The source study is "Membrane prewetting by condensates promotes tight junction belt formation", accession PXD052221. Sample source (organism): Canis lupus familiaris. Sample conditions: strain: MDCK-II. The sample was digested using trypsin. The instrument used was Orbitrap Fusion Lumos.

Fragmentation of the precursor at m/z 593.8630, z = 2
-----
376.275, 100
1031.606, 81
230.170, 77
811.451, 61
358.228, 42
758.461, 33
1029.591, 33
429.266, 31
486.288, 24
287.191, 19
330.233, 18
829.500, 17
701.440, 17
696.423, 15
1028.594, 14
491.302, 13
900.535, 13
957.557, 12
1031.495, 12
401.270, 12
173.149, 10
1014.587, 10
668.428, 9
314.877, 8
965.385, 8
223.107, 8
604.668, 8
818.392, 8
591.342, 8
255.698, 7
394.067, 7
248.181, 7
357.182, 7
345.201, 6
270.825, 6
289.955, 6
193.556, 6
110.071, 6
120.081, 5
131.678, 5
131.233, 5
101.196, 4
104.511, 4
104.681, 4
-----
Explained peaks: intact tag = 230.170, b1 = 287.191, a2 = 330.233, b2 = 358.228, y1 = 376.275, a3 = 401.270, b3 = 429.266, b4 = 486.288, y2 = 491.302, a6 = 668.428, b6 = 696.423, y4 = 701.440, y5 = 758.461, b7 = 811.451, y6 = 829.500, y7 = 900.535
Likeliest peptide: [+229.1629]-GAAGPLDK[+229.1629] [99%]
Elemental formula: C47[13C]8H93N11[15N]2O15
Monoisotopic mass: 1185.7123 Da
Share of listed intensity explained: 62%
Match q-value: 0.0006
Protein match: PRKCA-binding protein (PICK1, A0A8C0NFZ2)
Residues: 403-410
Measured neutral mass: 1185.711 Da